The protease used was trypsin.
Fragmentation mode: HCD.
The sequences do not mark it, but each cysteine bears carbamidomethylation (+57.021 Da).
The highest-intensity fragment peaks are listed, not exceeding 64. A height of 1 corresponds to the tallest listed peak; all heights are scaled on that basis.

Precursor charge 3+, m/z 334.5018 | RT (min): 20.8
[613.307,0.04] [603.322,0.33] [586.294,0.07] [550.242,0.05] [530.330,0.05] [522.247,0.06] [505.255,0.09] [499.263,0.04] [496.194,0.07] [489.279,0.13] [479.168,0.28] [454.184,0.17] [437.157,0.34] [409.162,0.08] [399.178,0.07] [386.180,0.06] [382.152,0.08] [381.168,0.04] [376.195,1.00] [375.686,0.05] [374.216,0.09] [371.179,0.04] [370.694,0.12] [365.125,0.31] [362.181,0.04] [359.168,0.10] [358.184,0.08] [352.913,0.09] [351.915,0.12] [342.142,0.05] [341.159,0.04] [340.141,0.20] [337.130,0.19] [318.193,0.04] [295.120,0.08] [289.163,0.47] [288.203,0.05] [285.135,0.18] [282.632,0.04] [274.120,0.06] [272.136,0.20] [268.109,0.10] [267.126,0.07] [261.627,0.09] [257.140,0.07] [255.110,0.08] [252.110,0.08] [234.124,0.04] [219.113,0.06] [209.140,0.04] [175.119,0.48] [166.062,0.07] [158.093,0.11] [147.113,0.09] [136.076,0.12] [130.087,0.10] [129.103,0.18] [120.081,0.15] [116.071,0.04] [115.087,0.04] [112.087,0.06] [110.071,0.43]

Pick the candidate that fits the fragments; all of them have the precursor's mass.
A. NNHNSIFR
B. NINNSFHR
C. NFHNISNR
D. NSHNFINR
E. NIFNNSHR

NFHNISNR (C). Matched b and y ions: 1 for A, 1 for B, 7 for C, 2 for D and 1 for E.

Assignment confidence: 0.99
Marked peaks:
- y(3), 376.195
- y(1), 175.119
- y(2), 289.163
- immonium H, 110.071
- y(5), 603.322
- y(2)-NH3, 272.136
- internal FH, 285.135
- immonium F, 120.081
- y(4), 489.279
- y(6)^2, 370.694
- y(1)-NH3, 158.093
- y(3)-NH3, 359.168
- b(3)-NH3, 382.152
- internal HN, 252.110
- y(3)-H2O, 358.184
- b(4)-NH3, 496.194
- internal FH-CO, 257.140
- y(5)-NH3, 586.294
- b(3), 399.178
- immonium R-NH3, 112.087
- a(3), 371.179
- b(3)-H2O, 381.168
- y(6)-NH3^2, 362.181
- a(2), 234.124